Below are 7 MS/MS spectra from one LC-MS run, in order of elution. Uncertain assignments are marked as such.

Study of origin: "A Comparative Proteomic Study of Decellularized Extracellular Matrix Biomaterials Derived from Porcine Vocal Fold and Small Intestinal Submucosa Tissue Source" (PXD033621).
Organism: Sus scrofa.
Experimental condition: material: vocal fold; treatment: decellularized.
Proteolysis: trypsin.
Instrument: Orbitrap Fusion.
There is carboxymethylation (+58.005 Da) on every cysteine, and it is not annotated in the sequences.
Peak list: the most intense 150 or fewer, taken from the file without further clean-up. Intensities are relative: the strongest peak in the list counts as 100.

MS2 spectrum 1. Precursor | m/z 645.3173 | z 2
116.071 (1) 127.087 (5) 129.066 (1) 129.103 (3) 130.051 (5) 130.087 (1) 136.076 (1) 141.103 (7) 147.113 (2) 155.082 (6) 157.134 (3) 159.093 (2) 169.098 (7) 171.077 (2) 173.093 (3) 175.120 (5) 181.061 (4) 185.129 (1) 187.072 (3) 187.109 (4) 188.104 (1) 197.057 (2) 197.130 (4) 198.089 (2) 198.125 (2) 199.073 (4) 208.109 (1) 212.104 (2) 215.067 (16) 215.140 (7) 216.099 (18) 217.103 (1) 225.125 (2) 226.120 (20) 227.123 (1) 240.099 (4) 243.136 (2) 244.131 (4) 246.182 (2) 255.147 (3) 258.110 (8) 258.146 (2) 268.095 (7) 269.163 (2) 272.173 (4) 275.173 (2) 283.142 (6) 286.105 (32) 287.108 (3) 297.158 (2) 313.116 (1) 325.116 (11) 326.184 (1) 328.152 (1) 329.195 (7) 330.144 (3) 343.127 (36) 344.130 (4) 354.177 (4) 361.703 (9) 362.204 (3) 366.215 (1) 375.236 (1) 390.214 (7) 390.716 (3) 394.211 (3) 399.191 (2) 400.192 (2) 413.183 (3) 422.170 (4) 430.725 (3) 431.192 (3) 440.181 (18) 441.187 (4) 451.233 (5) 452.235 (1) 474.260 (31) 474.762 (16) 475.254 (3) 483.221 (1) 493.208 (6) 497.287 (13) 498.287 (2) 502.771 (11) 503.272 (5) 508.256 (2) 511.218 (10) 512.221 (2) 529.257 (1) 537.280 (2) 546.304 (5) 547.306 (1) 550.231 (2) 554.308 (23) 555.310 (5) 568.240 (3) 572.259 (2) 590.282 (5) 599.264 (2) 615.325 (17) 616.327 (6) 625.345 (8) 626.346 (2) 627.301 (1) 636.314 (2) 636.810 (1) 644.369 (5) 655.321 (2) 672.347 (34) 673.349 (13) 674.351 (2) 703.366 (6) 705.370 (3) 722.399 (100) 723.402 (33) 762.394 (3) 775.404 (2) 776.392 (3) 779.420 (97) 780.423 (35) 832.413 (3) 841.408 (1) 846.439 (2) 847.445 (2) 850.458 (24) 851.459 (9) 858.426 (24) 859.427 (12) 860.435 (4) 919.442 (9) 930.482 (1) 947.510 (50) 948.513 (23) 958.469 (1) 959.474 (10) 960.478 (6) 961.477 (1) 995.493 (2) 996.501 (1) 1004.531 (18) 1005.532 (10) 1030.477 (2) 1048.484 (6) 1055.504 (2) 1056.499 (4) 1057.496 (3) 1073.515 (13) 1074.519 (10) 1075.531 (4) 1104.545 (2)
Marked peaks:
mz,ion
722.399,y8
779.420,y9
947.510,y11
343.127,b4
780.423,y9 M+1
723.402,y8 M+1
286.105,b3
474.260,y11++
850.458,y10
948.513,y11 M+1
554.308,y6
226.120,internal-AGP
1004.531,y12
440.181,b5
215.067,b2
474.762,y11++ M+1
497.287,y5
325.116,b4-H2O
502.771,y12++
511.218,b6
1005.532,y12 M+1
851.459,y10 M+1
361.703,y8++
258.110,a3
625.345,y7
169.098,internal-PA
329.195,y3
390.214,y9++
268.095,b3-H2O
141.103,internal-PA-CO
283.142,internal-GPAG
155.082,internal-GP
493.208,b6-H2O
451.233,internal-PAGPAG
555.310,y6 M+1
175.120,y1
503.272,y12++ M+1
127.087,internal-GP-CO
441.187,b5 M+1
344.130,b4 M+1
422.170,b5-H2O
272.173,y2
187.072,a2
762.394,y9-NH3
705.370,y8-NH3
255.147,y2-NH3
362.204,y8++ M+1
568.240,b7
394.211,internal-PAGPA
390.716,y9++ M+1
287.108,b3 M+1
498.287,y5 M+1
197.057,b2-H2O
512.221,b6 M+1
297.158,internal-AGPA
636.314,precursor-H2O++
550.231,b7-H2O
626.346,y7 M+1
537.280,y6-NH3
930.482,y11-NH3
452.235,internal-PAGPAG M+1
227.123,internal-AGP M+1
483.221,a6
129.066,internal-AG
Interpretation: (+27.99)-GEAGPAGPAGPAGPR
Conf.: very likely, 85%
Formula: C54H84N18O19
Matched intensity: 69%
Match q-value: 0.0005
Order taken from the database: G1-E2, P11-A12

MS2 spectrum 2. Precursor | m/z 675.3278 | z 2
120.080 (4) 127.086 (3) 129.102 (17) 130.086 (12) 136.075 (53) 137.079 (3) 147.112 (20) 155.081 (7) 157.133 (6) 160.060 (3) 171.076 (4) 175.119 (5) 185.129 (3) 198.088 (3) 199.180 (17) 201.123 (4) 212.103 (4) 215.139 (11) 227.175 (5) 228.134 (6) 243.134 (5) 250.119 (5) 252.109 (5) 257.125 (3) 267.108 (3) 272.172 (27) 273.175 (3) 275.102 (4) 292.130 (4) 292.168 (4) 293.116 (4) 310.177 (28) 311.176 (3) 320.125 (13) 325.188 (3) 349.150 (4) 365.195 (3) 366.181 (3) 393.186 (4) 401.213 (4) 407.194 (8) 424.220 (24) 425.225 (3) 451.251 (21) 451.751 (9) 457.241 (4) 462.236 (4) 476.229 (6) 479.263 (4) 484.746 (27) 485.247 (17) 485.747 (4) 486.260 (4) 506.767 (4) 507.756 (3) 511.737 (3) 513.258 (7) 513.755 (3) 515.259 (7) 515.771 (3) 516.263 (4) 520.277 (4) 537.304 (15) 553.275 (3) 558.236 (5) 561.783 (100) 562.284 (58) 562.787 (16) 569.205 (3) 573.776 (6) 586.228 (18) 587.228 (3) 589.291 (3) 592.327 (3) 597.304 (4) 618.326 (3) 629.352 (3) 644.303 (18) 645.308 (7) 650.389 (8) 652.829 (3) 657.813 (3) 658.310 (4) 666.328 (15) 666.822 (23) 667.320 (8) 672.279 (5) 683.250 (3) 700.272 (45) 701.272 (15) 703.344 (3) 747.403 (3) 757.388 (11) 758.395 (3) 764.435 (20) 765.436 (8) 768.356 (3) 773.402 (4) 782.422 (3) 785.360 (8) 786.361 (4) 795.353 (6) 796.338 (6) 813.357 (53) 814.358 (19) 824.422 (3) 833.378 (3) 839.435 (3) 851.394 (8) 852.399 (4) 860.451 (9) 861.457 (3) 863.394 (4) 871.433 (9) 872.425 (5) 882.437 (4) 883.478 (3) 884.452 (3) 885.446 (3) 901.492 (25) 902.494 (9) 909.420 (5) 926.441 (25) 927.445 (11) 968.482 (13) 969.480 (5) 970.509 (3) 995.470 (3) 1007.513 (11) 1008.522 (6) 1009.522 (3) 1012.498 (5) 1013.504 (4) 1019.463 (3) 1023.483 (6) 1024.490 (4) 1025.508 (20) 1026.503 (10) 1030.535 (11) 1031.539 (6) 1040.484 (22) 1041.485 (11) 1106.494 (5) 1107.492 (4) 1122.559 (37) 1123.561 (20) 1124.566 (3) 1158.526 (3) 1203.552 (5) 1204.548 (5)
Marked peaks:
mz,ion
813.357,b6
136.075,immonium Y
700.272,b5
310.177,y2
926.441,b7
901.492,y7
424.220,y3
666.822,precursor-NH3++
1040.484,b8
451.251,y7++
764.435,y6
147.112,y1
814.358,b6 M+1
586.228,b4
199.180,internal-II-CO
129.102,y1-H2O
537.304,y4
701.272,b5 M+1
666.328,precursor-H2O++
320.125,b2
130.086,y1-NH3
927.445,b7 M+1
1041.485,b8 M+1
1030.535,y8
902.494,y7 M+1
451.751,y7++ M+1
650.389,y5
407.194,y3-NH3
785.360,a6
667.320,precursor-NH3++ M+1
765.436,y6 M+1
1031.539,y8 M+1
228.134,internal-NI
795.353,b6-H2O
1204.548,b9 M+1
227.175,internal-II
558.236,a4
909.420,b7-NH3
1203.552,b9
672.279,a5
252.109,internal-HN
786.361,a6 M+1
597.304,y9++
520.277,y4-NH3
293.116,internal-YE
292.168,y2-H2O
506.767,y8-H2O++
292.130,a2
275.102,internal-YE-H2O
515.771,y8++
683.250,b5-NH3
747.403,y6-NH3
587.228,b4 M+1
569.205,b4-NH3
425.225,y3 M+1
365.195,internal-HNI
267.108,internal-EH
137.079,immonium Y M+1
511.737,b8-H2O++
Interpretation: (+27.99)-QYEHNIINYK
Conf.: very likely, 90%
Formula: C61H88N16O19
Matched intensity: 50%
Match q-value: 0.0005
Order taken from the database: none

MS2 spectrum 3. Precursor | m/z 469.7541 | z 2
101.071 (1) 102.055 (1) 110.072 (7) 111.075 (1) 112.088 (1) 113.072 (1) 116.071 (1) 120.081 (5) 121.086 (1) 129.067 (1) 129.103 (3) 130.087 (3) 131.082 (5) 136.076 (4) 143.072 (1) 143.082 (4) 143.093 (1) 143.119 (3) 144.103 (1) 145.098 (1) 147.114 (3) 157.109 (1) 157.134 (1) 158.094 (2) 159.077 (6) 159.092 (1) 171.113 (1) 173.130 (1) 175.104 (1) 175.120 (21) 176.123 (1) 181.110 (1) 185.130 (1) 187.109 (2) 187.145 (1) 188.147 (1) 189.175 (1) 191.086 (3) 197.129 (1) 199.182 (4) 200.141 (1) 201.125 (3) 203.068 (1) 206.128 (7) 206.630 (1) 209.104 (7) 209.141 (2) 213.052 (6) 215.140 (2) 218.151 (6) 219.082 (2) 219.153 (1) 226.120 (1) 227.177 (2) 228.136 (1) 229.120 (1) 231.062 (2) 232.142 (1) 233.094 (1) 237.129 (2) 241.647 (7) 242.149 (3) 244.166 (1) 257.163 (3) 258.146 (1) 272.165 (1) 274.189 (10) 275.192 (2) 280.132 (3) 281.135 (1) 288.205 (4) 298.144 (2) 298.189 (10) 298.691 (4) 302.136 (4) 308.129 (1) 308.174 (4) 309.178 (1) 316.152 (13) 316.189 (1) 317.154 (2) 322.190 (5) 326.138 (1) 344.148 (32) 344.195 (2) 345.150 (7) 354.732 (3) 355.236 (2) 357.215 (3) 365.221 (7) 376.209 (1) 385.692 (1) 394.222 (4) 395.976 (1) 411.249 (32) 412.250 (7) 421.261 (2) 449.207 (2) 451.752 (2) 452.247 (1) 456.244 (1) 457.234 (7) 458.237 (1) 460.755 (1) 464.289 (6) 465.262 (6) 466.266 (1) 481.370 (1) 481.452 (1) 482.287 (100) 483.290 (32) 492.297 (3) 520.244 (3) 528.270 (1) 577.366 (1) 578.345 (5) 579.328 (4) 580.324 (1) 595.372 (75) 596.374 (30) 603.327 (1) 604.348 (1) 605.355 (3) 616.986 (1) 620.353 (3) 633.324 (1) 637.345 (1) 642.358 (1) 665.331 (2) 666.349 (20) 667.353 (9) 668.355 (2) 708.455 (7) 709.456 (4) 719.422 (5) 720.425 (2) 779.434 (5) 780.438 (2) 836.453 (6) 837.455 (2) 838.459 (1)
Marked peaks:
mz,ion
482.287,y4
595.372,y5
344.148,b3
483.290,y4 M+1
411.249,y3
596.374,y5 M+1
175.120,y1
316.152,a3
274.189,y2
298.189,y5++
110.072,immonium H
241.647,y4++
708.455,y6
209.104,internal-AH
412.250,y3 M+1
457.234,b4
345.150,b3 M+1
465.262,y4-NH3
213.052,b2-H2O
578.345,y5-NH3
322.190,internal-LAH
709.456,y6 M+1
394.222,y3-NH3
308.174,internal-AHV
298.691,y5++ M+1
199.182,internal-LL-CO
242.149,y4++ M+1
354.732,y6++
257.163,y2-NH3
201.125,internal-DL-CO
231.062,b2
317.154,a3 M+1
275.192,y2 M+1
665.331,b6
421.261,internal-LAHV
355.236,y6++ M+1
227.177,internal-LL
158.094,y1-NH3
458.237,b4 M+1
181.110,internal-AH-CO
528.270,b5
203.068,a2
157.134,internal-LA-CO
466.266,y4-NH3 M+1
176.123,y1 M+1
326.138,b3-H2O
229.120,internal-DL
460.755,precursor-H2O++
309.178,internal-AHV M+1
185.130,internal-LA
157.109,y1-H2O
112.088,immonium R-NH3
111.075,immonium H M+1
Interpretation: (+27.99)-SDLLAHVR
Conf.: very likely, 90%
Formula: C40H67N13O13
Matched intensity: 70%
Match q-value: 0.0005
Order taken from the database: S1-D2

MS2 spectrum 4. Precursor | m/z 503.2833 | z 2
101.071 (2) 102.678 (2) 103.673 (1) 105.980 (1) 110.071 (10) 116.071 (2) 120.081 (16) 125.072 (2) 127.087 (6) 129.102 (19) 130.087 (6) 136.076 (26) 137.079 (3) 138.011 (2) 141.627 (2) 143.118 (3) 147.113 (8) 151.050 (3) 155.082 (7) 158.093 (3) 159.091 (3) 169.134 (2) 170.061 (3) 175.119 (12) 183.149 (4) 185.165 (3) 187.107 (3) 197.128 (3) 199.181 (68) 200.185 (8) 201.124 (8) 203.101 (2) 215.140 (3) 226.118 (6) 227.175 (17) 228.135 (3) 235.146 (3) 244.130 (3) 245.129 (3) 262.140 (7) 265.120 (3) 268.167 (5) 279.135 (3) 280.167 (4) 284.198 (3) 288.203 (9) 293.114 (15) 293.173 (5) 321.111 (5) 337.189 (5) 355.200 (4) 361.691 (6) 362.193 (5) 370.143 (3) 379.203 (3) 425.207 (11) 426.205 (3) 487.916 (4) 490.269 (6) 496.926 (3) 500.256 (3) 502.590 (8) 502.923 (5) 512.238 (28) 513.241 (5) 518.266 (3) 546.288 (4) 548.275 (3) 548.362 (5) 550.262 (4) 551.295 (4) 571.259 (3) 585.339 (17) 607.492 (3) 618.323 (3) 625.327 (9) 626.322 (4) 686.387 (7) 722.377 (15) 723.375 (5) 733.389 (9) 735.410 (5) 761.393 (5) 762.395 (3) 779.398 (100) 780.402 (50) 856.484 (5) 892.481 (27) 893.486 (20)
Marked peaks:
mz,ion
779.398,y7
199.181,a2
780.402,y7 M+1
512.238,y4
892.481,y8
136.076,immonium Y
893.486,y8 M+1
129.102,y1-H2O
227.175,b2
722.377,y6
425.207,y3
625.327,y5
201.124,internal-LS
147.113,y1
200.185,a2 M+1
155.082,internal-GP
262.140,y2
361.691,y6++
127.087,internal-GP-CO
130.087,y1-NH3
761.393,y7-H2O
362.193,y6++ M+1
513.241,y4 M+1
268.167,internal-LGP
723.375,y6 M+1
355.200,internal-GPLS
762.395,y7-H2O M+1
284.198,b3
137.079,immonium Y M+1
244.130,y2-H2O
Interpretation: ILGPLSYS(+27.99)K
Conf.: very likely, 90%
Formula: C47H76N10O14
Matched intensity: 64%
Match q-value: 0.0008
Order taken from the database: none

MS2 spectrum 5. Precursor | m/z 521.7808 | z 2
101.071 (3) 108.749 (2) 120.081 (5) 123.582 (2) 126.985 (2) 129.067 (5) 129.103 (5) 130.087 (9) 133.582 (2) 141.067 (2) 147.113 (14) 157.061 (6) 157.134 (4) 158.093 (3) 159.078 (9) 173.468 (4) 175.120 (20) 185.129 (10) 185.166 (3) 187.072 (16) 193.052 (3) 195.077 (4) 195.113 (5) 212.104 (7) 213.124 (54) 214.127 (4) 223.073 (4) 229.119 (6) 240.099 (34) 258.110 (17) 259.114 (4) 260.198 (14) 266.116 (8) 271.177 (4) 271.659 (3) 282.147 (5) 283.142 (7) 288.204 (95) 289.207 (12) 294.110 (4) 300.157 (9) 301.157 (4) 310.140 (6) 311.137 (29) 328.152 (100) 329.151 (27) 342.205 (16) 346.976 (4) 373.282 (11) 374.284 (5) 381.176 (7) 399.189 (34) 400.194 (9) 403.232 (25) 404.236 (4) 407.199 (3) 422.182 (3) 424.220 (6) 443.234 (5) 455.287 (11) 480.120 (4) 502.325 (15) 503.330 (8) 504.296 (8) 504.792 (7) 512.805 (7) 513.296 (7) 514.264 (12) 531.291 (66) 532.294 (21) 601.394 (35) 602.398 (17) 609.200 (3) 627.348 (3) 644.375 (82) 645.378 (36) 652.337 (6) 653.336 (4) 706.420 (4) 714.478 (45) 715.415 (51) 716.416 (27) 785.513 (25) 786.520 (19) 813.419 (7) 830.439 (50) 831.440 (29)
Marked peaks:
mz,ion
328.152,b3
288.204,y2
644.375,y5
531.291,y4
213.124,b2
715.415,y6
830.439,y7
645.378,y5 M+1
399.189,b4
831.440,y7 M+1
716.416,y6 M+1
403.232,y3
532.294,y4 M+1
175.120,y1
258.110,internal-ADA
187.072,internal-AD
289.207,y2 M+1
514.264,y4-NH3
185.129,a2
300.157,a3
159.078,internal-AD-CO
400.194,b4 M+1
381.176,b4-H2O
813.419,y7-NH3
229.119,internal-DL
310.140,b3-H2O
195.113,b2-H2O
404.236,y3 M+1
271.177,y2-NH3
214.127,b2 M+1
259.114,internal-ADA M+1
627.348,y5-NH3
158.093,y1-NH3
101.071,immonium Q
Interpretation: (+27.99)-LADALQDLR
Conf.: very likely, 85%
Formula: C44H75N13O16
Matched intensity: 63%
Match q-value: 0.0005
Order taken from the database: L1-A2

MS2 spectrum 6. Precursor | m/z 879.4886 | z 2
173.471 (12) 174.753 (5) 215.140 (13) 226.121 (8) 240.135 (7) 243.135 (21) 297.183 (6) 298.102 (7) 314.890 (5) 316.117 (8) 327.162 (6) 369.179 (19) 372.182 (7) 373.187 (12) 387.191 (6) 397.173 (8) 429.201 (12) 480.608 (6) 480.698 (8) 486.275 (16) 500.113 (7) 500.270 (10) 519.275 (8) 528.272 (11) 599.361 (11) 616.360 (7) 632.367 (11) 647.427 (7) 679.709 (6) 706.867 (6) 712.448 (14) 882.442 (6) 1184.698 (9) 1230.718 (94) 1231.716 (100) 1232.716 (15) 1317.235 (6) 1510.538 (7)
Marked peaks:
mz,ion
1231.716,y11 M+1
1230.718,y11
243.135,b2
486.275,internal-PQFL
1232.716,y11 M+2
712.448,internal-PQFLIL
215.140,a2
429.201,b4
373.187,internal-PQF
528.272,b5
632.367,y6
599.361,internal-PQFLI
316.117,internal-EEG
519.275,y5
372.182,b3
882.442,b8-H2O
Interpretation: IEEGVPQFLILISS(+27.99)GK
Conf.: long shot, 20%
Next best: IEEGVPQFLILIS(+27.99)SGK - long shot, 20%

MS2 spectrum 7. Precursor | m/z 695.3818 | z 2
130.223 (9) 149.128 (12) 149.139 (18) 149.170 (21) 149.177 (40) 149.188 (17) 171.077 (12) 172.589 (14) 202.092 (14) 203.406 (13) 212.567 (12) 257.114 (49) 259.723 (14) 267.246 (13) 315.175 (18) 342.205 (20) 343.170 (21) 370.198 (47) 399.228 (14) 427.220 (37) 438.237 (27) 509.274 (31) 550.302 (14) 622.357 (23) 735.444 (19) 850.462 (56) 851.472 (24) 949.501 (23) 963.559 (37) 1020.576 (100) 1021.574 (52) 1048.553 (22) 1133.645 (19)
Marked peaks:
mz,ion
1020.576,y10
850.462,y8
1021.574,y10 M+1
257.114,b2
370.198,b3
963.559,y9
427.220,b4
509.274,y5
438.237,y4
851.472,y8 M+1
622.357,y6
342.205,a3
735.444,y7
1133.645,y11
399.228,a4
Interpretation: (+27.99)-VELGIDLLAYGAK
Conf.: very likely, 90%
Formula: C64H104N14O20
Matched intensity: 64%
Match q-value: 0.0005
Order taken from the database: V1-E2, Y10-K13